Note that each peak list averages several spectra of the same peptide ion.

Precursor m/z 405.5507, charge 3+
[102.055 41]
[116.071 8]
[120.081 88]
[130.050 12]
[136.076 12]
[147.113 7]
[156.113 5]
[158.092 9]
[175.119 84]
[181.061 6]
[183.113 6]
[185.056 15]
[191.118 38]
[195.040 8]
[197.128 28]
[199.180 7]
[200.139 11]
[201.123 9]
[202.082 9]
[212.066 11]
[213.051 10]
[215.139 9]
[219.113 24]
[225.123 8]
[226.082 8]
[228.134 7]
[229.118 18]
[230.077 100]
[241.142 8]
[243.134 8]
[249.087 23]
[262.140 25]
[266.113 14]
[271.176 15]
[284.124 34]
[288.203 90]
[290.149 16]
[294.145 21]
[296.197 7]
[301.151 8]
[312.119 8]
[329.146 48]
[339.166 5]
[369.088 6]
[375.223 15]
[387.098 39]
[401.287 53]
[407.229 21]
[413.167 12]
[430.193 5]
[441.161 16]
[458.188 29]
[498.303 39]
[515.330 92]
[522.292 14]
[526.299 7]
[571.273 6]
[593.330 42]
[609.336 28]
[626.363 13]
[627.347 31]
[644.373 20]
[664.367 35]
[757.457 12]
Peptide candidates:
1. DNVELENLIR - 99%
Modified residues: none
Formula: C51H87N15O19
Monoisotopic mass: 1213.6303 Da
Residues the ladder does not order: D1-N2
Matched peaks: 102.055 -> immonium E, 158.092 -> y1-NH3, 175.119 -> y1, 200.139 -> int(NL-CO), 201.123 -> int(VE-CO), 202.082 -> a2, 212.066 -> b2-H2O, 213.051 -> b2-NH3, 215.139 -> int(EL-CO), 225.123 -> int(EL-H2O), 228.134 -> int(NL), 229.118 -> int(VE), 230.077 -> b2, 243.134 -> int(EL), 271.176 -> y2-NH3, 288.203 -> y2, 301.151 -> a3, 312.119 -> b3-NH3, 329.146 -> b3, 401.287 -> y3, 430.193 -> a4, 441.161 -> b4-NH3, 458.188 -> b4, 498.303 -> y4-NH3, 515.330 -> y4, 571.273 -> b5, 626.363 -> y5-H2O, 627.347 -> y5-NH3, 644.373 -> y5, 757.457 -> y6

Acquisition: Sample from Homo sapiens. Peptides were fragmented with HCD.